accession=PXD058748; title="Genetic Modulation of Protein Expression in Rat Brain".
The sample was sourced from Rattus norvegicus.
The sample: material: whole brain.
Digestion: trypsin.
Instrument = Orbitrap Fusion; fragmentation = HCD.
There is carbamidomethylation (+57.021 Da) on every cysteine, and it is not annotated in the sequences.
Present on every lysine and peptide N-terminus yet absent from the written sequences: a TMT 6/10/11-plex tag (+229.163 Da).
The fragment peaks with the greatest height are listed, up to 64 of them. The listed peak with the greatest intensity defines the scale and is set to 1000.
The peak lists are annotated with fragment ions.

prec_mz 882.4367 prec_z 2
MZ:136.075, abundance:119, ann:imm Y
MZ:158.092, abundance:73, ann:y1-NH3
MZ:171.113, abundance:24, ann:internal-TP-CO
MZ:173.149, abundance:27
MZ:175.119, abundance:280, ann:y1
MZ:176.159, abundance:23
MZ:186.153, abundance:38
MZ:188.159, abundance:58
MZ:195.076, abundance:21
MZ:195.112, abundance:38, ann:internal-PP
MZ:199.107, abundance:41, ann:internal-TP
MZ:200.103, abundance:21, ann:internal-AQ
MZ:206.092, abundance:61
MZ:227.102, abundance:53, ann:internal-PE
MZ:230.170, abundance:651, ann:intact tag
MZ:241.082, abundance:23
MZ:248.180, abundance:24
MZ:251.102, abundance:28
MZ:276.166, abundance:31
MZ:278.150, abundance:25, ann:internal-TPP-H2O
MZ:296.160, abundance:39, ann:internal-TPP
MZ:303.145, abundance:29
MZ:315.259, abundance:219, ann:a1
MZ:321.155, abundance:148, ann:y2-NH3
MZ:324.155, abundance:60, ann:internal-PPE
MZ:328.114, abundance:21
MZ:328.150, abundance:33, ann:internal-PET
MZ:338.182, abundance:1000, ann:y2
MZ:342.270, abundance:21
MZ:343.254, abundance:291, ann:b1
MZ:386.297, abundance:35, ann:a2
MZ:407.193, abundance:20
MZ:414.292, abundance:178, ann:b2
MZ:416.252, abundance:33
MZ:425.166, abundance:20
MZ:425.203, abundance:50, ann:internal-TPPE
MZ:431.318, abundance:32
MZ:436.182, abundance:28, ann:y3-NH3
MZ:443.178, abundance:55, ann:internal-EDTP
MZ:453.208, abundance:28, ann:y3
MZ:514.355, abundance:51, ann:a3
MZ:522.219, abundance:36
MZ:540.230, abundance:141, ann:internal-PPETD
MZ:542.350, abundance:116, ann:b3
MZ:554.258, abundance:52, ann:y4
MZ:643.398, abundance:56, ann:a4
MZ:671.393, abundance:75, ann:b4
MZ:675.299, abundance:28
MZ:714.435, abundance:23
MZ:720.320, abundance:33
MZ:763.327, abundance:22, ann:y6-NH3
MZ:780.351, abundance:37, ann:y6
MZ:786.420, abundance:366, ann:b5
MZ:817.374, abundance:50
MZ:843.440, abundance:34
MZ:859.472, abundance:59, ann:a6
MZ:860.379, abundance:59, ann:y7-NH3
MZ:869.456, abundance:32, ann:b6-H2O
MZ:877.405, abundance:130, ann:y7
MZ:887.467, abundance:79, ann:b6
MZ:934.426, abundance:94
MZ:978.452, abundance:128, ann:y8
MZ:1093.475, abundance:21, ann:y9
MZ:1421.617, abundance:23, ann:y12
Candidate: LAQEDTPPETDYR
Estimated confidence: 0.99
Monoisotopic mass: 1762.8576 Da; Precursor error: +0.7 ppm; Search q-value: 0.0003; From protein: Ubiquitin carboxyl-terminal hydrolase 25 (Usp25, A0A8I5ZPF8); Organism: Rattus norvegicus